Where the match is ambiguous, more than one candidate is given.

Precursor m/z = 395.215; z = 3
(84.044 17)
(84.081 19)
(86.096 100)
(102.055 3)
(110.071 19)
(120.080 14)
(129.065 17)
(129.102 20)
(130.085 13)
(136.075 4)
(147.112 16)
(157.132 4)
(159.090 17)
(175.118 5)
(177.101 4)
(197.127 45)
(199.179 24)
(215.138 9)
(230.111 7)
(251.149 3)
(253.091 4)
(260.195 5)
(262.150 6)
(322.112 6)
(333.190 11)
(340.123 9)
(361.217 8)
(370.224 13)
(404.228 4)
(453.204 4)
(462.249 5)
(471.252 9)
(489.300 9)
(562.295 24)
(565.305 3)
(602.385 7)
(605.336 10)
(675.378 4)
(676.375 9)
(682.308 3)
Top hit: EISDHITQLK, near certain
Mods: none | Formula: C51H86N14O18 | Theoretical neutral mass: 1182.6245 Da | Intensity explained: 59% | Bonds covered: 6 of 9 | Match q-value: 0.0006
Explained peaks:
(84.044 17) [Imm-E-H2O]
(84.081 19) [Imm-K-NH3]
(86.096 100) [Imm-L/I]
(102.055 3) [a1+]
(110.071 19) [Imm-H]
(120.080 14) [none]
(129.065 17) [none]
(129.102 20) [y1-H2O+]
(130.085 13) [y1-NH3+]
(136.075 4) [none]
(147.112 16) [y1+]
(157.132 4) [none]
(159.090 17) [none]
(175.118 5) [none]
(177.101 4) [none]
(197.127 45) [none]
(199.179 24) [none]
(215.138 9) [a2+]
(230.111 7) [int TQ]
(251.149 3) [int HI]
(253.091 4) [int DH]
(260.195 5) [y2+]
(262.150 6) [none]
(322.112 6) [int SDH-H2O]
(333.190 11) [none]
(340.123 9) [int SDH]
(361.217 8) [y6-H2O++]
(370.224 13) [y6++]
(404.228 4) [none]
(453.204 4) [int ISDH]
(462.249 5) [y8-H2O++]
(471.252 9) [y8++]
(489.300 9) [y4+]
(562.295 24) [none]
(565.305 3) [none]
(602.385 7) [y5+]
(605.336 10) [none]
(675.378 4) [none]
(676.375 9) [none]
(682.308 3) [none]

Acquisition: The sample material stems from Mytilus edulis. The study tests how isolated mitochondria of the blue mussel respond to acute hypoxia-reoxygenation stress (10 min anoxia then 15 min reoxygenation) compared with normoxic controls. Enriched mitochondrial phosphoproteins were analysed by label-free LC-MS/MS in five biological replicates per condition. Experimental condition: material: digestive gland mitochondria; extract: phosphoprotein enrichment; treatment: normoxic control. The enzyme used for digestion was trypsin. Spectra were acquired on Q Exactive.